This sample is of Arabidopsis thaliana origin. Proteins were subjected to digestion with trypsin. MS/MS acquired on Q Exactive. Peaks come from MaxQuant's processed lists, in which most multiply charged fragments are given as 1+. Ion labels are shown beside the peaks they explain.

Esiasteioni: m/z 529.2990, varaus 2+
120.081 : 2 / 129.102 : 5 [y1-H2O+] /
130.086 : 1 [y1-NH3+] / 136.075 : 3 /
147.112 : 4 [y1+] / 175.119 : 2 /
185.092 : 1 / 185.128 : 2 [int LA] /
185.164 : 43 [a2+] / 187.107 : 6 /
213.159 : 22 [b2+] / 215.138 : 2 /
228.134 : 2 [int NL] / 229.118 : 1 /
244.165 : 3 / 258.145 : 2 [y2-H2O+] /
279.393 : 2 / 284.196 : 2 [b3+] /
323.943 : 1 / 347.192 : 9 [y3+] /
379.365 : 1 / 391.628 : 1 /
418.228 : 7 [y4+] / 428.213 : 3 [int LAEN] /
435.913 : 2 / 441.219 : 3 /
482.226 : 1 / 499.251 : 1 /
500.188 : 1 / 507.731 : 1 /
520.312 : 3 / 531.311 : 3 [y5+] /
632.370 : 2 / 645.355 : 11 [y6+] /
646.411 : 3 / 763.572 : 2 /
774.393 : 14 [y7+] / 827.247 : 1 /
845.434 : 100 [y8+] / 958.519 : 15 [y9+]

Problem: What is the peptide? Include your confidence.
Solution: VLAENLAAEK
Conf.: confident, 99%

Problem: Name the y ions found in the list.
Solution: y1, y3, y4, y5, y6, y7, y8 and y9.

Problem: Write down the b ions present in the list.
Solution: b2 and b3.